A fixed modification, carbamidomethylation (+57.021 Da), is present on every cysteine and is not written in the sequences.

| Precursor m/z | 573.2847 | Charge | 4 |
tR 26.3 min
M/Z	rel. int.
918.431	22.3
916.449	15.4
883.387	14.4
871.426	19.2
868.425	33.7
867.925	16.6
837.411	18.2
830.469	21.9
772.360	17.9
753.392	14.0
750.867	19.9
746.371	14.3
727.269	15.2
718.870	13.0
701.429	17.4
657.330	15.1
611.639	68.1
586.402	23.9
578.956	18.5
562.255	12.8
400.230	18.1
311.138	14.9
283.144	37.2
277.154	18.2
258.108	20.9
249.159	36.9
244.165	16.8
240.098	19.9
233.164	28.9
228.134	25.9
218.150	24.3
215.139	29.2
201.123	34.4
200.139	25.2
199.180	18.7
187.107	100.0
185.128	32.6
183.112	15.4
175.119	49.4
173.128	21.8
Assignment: TTQQPPEQCDFKEN[+0.9840]GLLKR (0.90)
Formula: C97H156N28O34S | Theoretical neutral mass: 2289.1059 Da | Intensity explained: 25% | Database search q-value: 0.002 | Organism: Bos taurus | Residues whose order the peaks leave open: T1-Q4, P6-K12, G15-K18
What each peak is: 175.119 = y1, 200.139 = y3-NH3^2+, 578.956 = y14^3+, 586.402 = y5, 701.429 = y6, 727.269 = int PPEQCD, 746.371 = y12-NH3^2+, 830.469 = y7, 867.925 = y14^2+, 868.425 = y14^2+ 13C, 916.449 = y15^2+

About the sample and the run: Organism: Bos taurus. Rumen fluid bead-beaten in SDS/DTT lysis buffer, brief SDS-PAGE clean-up, in-gel reduction, alkylation and trypsin digestion, C18 ZipTip; nano-LC-MS/MS on Q Exactive HF, label-free quantification (FragPipe/IonQuant). Sample details: material: rumen fluid; extract: SDS lysate, in-gel tryptic digest. Cleaved with trypsin. Instrument | Q Exactive HF.